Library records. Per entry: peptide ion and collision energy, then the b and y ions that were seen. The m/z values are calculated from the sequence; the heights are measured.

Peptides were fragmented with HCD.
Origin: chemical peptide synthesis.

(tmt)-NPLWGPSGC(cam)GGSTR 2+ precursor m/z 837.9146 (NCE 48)
175.1190(29) y1 / 276.1666(6) y2 / 344.2131(100) b1 / 420.2201(3) y4 / 441.2659(36) b2 / 477.2416(6) y5 / 554.3500(15) b3 / 637.2722(2) y6 / 694.2937(4) y7 / 740.4293(2) b4
781.3257(2) y8 / 797.4507(2) b5 / 878.3785(4) y9 / 935.4000(7) y10 / 1121.4792(2) y11

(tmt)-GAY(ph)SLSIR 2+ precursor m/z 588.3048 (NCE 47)
175.1190(100) y1 / 287.1917(18) b1 / 288.2030(18) y2 / 358.2288(33) b2 / 375.2350(16) y3 / 488.3191(6) y4 / 575.3511(6) y5 / 601.2584(21) b3 / 688.2905(32) b4 / 801.3745(8) b5
818.3808(2) y6 / 888.4066(2) b6 / 889.4179(3) y7

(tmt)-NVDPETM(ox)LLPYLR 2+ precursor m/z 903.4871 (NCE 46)
175.1190(39) y1 / 288.2030(6) y2 / 344.2131(69) b1 / 443.2816(20) b2 / 451.2664(4) y3 / 548.3191(22) y4 / 558.3085(100) b3 / 655.3613(4) b4 / 661.4032(5) y5 / 774.4872(5) y6
784.4039(12) b5 / 885.4515(7) b6

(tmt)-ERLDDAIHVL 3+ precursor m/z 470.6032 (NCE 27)
132.1019(1) y1 / 231.1703(13) y2 / 368.2292(2) y3 / 372.2161(6) b4²⁺ / 429.7296(7) b5²⁺ / 465.2481(8) b6²⁺ / 521.7902(70) b7²⁺ / 590.3196(100) b8²⁺ / 639.8538(3) b9²⁺ / 929.4890(1) b6
1042.5730(6) b7

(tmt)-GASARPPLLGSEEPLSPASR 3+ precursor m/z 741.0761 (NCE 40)
175.1190(45) y1 / 262.1510(7) y2 / 287.1917(8) b1 / 333.1881(2) y3 / 336.7032(21) b5²⁺ / 358.2288(11) b2 / 364.2085(5) y7²⁺ / 385.2296(2) b6²⁺ / 430.2408(29) y4 / 433.7559(2) b7²⁺
445.2608(20) b3 / 490.2979(9) b8²⁺ / 516.2979(20) b4 / 517.2729(21) y5 / 546.8400(8) b9²⁺ / 575.3507(8) b10²⁺ / 618.8668(11) b11²⁺ / 672.3990(10) b5 / 683.3880(45) b12²⁺ / 726.8883(2) y14²⁺
727.4097(96) y7 / 747.9093(100) b13²⁺ / 775.4147(17) y15²⁺ / 796.4357(34) b14²⁺ / 852.9777(22) b15²⁺ / 853.4652(16) y16²⁺ / 856.4523(24) y8 / 888.9838(2) y17²⁺ / 896.4938(18) b16²⁺ / 932.4998(4) y18²⁺
945.0201(1) b17²⁺ / 968.0184(4) y19²⁺ / 979.5886(1) b8 / 980.5387(3) b18²⁺ / 985.4949(8) y9 / 1024.0547(15) b19²⁺ / 1072.5270(12) y10 / 1129.5483(46) y11 / 1242.6324(26) y12 / 1355.7166(6) y13
1365.7688(4) b12 / 1452.7693(9) y14 / 1494.8114(7) b13 / 1549.8220(28) y15 / 1591.8641(2) b14

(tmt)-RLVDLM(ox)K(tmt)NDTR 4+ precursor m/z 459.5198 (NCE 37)
175.1190(12) y1 / 193.6393(5) b1²⁺ / 250.1813(2) b2²⁺ / 276.1666(100) y2 / 299.7155(2) b3²⁺ / 357.2290(51) b4²⁺ / 386.2713(2) b1 / 413.7710(4) b5²⁺ / 431.7508(4) y5²⁺ / 505.2365(2) y4
520.6375(12) b9³⁺ / 561.8105(1) y7²⁺ / 713.4507(3) b4

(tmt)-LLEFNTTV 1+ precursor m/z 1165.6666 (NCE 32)
343.2543(54) b1 / 456.3383(46) b2 / 585.3809(100) b3 / 732.4493(43) b4 / 846.4922(47) b5 / 947.5400(25) b6 / 1048.5876(10) b7

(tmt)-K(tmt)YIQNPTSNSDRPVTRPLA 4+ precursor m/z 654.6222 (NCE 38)
203.1390(4) y2 / 294.2177(32) b1²⁺ / 300.1918(18) y3 / 375.7494(68) b2²⁺ / 377.2345(11) y7²⁺ / 432.2914(61) b3²⁺ / 455.2851(71) y8²⁺ / 456.2929(18) y4 / 496.3207(71) b4²⁺ / 504.2706(4) y14³⁺
553.3422(100) b5²⁺ / 556.3146(4) y10²⁺ / 557.3406(14) y5 / 587.4281(11) b1 / 601.8685(4) b6²⁺ / 613.3360(4) y11²⁺ / 621.6757(18) b12³⁺ / 652.3923(14) b7²⁺ / 656.4090(7) y6 / 656.8521(7) y12²⁺
695.9084(7) b8²⁺ / 707.3759(11) y13²⁺ / 720.7319(11) b15³⁺ / 750.4915(7) b2 / 752.9298(7) b9²⁺ / 753.4617(64) y7 / 755.9023(46) y14²⁺ / 796.4459(14) b10²⁺ / 812.9237(18) y15²⁺ / 853.9594(11) b11²⁺
863.5755(7) b3 / 876.9530(18) y16²⁺ / 909.5629(4) y8 / 933.4951(4) y17²⁺ / 991.6341(7) b4 / 1015.0267(4) y18²⁺ / 1105.6770(4) b5

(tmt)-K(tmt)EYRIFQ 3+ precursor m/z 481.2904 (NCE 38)
147.0764(100) y1 / 294.1448(50) y2 / 294.2177(29) b1²⁺ / 358.7390(86) b2²⁺ / 440.2707(86) b3²⁺ / 518.3212(21) b4²⁺ / 563.3300(7) y4 / 574.8632(7) b5²⁺ / 648.3975(7) b6²⁺ / 726.3933(50) y5
855.4359(14) y6